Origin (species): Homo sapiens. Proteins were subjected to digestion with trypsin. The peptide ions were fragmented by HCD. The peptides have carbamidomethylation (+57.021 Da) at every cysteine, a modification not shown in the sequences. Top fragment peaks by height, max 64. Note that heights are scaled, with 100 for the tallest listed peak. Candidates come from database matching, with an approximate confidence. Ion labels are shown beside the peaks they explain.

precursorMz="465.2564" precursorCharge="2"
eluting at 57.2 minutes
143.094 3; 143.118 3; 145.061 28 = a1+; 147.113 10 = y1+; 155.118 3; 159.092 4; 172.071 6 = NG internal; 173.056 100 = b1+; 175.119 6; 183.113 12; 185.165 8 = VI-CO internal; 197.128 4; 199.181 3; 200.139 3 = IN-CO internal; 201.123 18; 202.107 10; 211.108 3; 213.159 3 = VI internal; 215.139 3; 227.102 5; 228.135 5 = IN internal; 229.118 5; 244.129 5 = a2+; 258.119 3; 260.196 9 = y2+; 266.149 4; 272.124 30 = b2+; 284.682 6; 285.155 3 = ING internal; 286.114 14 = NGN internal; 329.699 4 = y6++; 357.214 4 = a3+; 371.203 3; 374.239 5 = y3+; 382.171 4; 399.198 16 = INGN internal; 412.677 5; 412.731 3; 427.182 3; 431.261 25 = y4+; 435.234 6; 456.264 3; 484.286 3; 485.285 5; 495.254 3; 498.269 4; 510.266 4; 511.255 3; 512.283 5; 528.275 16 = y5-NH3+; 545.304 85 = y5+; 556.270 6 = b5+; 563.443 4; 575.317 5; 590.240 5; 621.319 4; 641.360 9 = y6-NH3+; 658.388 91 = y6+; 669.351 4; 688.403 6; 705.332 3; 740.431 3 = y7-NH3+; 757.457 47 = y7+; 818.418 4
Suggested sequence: (carb)-EVINGNIK
Estimated probability: 99%
Modifications: carbamylation on the N-terminus; Calculated monoisotopic mass: 928.4978 Da; Precursor error: +0.5 ppm; Protein match: Eukaryotic translation initiation factor 3 subunit G (EIF3G, O75821)